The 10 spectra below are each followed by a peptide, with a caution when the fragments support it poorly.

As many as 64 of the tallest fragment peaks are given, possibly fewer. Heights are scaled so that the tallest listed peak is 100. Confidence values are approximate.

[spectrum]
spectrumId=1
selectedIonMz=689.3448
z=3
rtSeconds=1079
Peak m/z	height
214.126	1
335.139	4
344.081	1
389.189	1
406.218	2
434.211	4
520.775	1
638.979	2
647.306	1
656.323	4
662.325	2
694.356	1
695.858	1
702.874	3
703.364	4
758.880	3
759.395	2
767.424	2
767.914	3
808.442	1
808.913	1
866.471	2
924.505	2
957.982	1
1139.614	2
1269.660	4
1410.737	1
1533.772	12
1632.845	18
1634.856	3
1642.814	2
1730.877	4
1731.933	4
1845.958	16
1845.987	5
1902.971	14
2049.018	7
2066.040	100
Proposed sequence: YGNVVEHQVIRDHETNR - firm
Elemental formula: C87H136N30O29
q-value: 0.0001
Neutral mass: 2065.013 Da
Order not shown by the fragments: H7-Q8, I10-D12, H13-R17
Ion assignments: y5 656.32, y8^2 520.78, y9 1139.61, y11^2 702.87, y12 1533.77, y13 1632.85, y14 1731.93, y14^2 866.47, y15 1845.96, y16 1902.97, b3 335.14, b4 434.21, b6 662.33, b12 1410.74, y11-NH3^2 694.36, y12-NH3^2 758.88, a4 406.22, prec 2066.04

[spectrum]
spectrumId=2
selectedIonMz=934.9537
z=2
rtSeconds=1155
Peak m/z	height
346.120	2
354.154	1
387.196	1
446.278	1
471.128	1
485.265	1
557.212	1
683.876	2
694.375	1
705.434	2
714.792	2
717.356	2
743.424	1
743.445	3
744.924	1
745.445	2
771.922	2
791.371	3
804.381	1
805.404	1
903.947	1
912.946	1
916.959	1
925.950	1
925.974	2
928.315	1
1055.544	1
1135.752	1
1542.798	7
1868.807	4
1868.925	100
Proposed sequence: NPDGVQRDEDPVTTTPK - tentative
Neutral mass: 1867.893 Da
Ion assignments: y7 743.42, y14 1542.80, b15-H2O^2 804.38, prec-H2O^2 925.95

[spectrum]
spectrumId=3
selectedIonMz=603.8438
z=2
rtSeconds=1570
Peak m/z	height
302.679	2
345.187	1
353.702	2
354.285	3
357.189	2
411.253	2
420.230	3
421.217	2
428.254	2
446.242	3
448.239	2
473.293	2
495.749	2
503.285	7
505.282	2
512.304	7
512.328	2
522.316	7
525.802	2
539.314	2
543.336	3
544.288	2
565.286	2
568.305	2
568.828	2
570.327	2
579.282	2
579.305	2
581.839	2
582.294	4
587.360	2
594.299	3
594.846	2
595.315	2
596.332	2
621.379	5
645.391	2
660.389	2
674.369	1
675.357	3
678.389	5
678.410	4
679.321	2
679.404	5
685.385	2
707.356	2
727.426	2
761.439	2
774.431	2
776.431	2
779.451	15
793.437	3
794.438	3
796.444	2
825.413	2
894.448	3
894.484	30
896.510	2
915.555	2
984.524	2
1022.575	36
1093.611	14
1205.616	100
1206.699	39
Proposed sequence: LAKDTGVTVFR - firm
Elemental formula: C54H91N15O16
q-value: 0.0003
Neutral mass: 1205.673 Da
Order not shown by the fragments: T8-R11
Ion assignments: y4 522.32, y5 621.38, y6 678.39, y7 779.45, y8 894.48, y9 1022.58, y10 1093.61, b4 428.25, b7 685.39, y4-NH3 505.28, y5-NH3^2 302.68, y6-H2O 660.39, y7-H2O 761.44, y9-NH3^2 503.29, b6-H2O 568.31, prec-H2O^2 594.85, prec 1206.70

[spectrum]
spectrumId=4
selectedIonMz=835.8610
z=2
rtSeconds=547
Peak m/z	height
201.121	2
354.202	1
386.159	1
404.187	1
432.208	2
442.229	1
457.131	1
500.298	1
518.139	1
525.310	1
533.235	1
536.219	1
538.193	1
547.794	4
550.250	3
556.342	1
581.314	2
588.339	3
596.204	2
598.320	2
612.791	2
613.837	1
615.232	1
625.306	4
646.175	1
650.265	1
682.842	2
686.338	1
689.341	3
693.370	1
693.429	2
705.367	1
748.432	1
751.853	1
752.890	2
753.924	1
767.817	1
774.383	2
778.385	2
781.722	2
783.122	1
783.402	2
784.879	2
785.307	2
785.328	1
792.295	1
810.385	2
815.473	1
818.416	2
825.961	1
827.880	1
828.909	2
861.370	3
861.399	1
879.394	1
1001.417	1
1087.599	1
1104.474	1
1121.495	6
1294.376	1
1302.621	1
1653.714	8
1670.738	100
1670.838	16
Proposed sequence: FC(+57.02)NKPYC(+57.02)TNHSSR - good
Elemental formula: C69H103N23O22S2
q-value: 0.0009
Neutral mass: 1669.707 Da
Order not shown by the fragments: F1-K4, P5-Y6, C7-T8, N9-R13
Ion assignments: y7 861.37, y9 1121.50, b4 550.25, b8^2 536.22, y9-NH3 1104.47

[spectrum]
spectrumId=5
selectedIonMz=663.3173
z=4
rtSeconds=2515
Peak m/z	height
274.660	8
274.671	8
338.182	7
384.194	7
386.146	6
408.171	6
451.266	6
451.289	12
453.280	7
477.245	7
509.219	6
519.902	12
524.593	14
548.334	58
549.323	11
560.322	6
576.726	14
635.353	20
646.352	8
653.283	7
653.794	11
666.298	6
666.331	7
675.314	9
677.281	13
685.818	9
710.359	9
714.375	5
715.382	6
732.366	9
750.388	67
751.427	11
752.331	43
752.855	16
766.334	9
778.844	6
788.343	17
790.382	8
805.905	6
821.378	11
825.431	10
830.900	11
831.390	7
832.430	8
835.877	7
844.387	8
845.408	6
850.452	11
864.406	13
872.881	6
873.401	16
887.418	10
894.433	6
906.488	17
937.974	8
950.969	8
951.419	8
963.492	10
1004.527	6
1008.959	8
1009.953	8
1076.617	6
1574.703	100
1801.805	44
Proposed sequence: FGSDC(+57.02)KFNHPDPTAIGGVDSPLYR - good
Elemental formula: C117H172N32O37S
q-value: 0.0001
Neutral mass: 2649.240 Da
Order not shown by the fragments: F1-D11, P12-T13, A14-I15, Y23-R24
Ion assignments: y2 338.18, y3 451.27, y4^2 274.66, y5 635.35, y6 750.39, y9 963.49, b11^2 653.28, b13^2 752.33, b15^2 844.39, b16^2 872.88, b17 1801.81, y6-H2O 732.37, y7-NH3 832.43, b6-H2O 677.28, b14-H2O^2 778.84, b15-NH3^2 835.88

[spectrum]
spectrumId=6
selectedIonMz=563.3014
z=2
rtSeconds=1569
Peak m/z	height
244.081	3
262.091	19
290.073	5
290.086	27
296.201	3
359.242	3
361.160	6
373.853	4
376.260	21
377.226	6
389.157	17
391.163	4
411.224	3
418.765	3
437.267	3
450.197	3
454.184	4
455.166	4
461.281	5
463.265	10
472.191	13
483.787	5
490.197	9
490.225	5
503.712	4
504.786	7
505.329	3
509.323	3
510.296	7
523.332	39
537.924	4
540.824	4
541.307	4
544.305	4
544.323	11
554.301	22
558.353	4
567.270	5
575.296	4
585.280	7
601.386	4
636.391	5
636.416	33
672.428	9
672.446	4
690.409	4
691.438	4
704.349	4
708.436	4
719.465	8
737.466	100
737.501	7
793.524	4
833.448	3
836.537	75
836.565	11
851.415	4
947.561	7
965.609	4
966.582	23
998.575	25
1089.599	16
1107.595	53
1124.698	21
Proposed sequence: C(+57.02)EVTLFTKK - firm
Elemental formula: C50H84N12O15S
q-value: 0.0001
Neutral mass: 1124.588 Da
Order not shown by the fragments: C1-E2
Ion assignments: y3 376.26, y4 523.33, y5 636.42, y6 737.47, y7 836.54, y7^2 418.77, b2 290.09, b3 389.16, b4 490.20, b7 851.42, y6-H2O 719.47, y8-H2O 947.56, b4-H2O 472.19, b5-H2O 585.28, a2 262.09, a3 361.16, prec-H2O^2 554.30, int(FTK) 377.23, int(VTLF) 461.28, int(TLFT) 463.27

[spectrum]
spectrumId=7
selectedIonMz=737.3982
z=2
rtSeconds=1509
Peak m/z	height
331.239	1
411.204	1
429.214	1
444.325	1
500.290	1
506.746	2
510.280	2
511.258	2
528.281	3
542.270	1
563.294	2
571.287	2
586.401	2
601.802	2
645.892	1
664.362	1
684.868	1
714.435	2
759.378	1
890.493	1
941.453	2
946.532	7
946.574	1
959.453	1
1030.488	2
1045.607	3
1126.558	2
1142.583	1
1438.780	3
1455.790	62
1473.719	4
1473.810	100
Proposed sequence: QGDKVGSSEAALLAK - good
Elemental formula: C62H108N18O23
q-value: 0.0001
Neutral mass: 1472.782 Da
Order not shown by the fragments: Q1-K4, G6-S8, L13-K15
Ion assignments: y3 331.24, y4 444.33, y6 586.40, y10 946.53, y11 1045.61, b4 429.21, b5 528.28, b8 759.38, b10 959.45, b11 1030.49, y14-H2O^2 664.36, b4-H2O 411.20, b5-H2O 510.28, b5-NH3 511.26, b10-H2O 941.45, b11-H2O^2 506.75, b12-NH3 1126.56, b12-H2O^2 563.29, a5 500.29, prec 1473.81

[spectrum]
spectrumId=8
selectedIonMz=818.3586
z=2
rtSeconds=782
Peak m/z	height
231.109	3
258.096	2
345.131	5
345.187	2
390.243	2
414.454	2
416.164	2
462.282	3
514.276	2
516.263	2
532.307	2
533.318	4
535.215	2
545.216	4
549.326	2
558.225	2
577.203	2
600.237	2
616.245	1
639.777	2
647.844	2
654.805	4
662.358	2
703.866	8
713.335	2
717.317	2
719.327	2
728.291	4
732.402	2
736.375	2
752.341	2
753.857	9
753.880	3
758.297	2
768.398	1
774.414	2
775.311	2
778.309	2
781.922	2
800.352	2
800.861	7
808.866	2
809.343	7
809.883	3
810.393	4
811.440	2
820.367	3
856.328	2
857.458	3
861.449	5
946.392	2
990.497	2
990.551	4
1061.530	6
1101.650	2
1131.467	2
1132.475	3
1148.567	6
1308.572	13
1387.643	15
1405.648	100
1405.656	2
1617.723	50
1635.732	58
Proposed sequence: ETPC(+57.02)SAEEAEAADKK - good
Elemental formula: C65H106N18O29S
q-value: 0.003
Neutral mass: 1634.703 Da
Order not shown by the fragments: A9-E10, D13-K15
Ion assignments: y3 390.24, y5 532.31, y7 732.40, y8 861.45, y9 990.50, y10 1061.53, y11 1148.57, y12 1308.57, y12^2 654.81, y13 1405.65, y14^2 753.86, b7 775.31, y13-H2O 1387.64, prec 1635.73, int(PC(+57.02)SA) 416.16

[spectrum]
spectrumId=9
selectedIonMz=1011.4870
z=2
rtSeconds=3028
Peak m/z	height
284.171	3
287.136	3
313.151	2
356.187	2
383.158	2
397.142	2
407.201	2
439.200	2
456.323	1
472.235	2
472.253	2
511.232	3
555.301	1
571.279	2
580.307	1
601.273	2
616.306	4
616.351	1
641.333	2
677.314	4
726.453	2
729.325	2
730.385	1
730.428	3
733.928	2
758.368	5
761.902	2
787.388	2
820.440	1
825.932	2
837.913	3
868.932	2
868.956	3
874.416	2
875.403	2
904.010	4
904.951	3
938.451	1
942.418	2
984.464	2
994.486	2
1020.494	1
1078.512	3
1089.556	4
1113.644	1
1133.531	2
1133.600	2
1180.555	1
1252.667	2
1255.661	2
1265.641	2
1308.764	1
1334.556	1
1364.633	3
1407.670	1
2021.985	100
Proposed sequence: GSAASELAAMLEAQREMEK - good
Elemental formula: C82H140N24O31S2
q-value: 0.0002
Neutral mass: 2020.959 Da
Order not shown by the fragments: G1-A4, S5-L7, E12-E16, M17-E18
Ion assignments: y3 407.20, y8 1020.49, y9 1133.60, b4 287.14, b7 616.31, b9 758.37, b18^2 938.45, y7-NH3 874.42, b11-H2O 984.46, a9 730.39, prec 2021.99

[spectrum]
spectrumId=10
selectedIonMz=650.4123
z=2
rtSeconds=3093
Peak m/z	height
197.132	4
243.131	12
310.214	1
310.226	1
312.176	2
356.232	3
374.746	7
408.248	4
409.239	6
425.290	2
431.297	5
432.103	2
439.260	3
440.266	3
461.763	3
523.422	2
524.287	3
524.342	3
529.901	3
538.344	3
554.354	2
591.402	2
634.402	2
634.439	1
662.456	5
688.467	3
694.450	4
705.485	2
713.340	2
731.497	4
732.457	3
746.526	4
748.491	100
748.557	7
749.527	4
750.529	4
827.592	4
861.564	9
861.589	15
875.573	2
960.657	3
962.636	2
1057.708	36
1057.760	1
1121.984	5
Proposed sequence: LEPVIPILLHR - firm
Elemental formula: C62H106N16O14
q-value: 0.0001
Neutral mass: 1298.810 Da
Order not shown by the fragments: L1-E2, P3-V4, P6-I7, H10-R11
Ion assignments: y2 312.18, y4 538.34, y6 748.49, y6^2 374.75, y7 861.56, y9 1057.71, b2 243.13, b4 439.26, b8 875.57, y5-NH3 634.40, b10-H2O^2 554.35, int(PVI) 310.21

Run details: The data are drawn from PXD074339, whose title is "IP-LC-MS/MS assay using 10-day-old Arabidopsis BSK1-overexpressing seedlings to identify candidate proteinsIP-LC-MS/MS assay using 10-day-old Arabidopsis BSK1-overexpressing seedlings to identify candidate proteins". Organism(s): Arabidopsis thaliana. The study seeks proteins that interact with the kinase BSK1 in Arabidopsis. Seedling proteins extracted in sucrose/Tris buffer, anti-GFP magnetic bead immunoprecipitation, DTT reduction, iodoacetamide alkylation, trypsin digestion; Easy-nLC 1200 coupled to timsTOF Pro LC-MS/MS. Sample conditions: material: seedlings; time: 10 days; extract: anti-GFP immunoprecipitation. The digesting enzyme was trypsin. Tandem mass spectra were obtained on timsTOF Pro by means of CID fragmentation.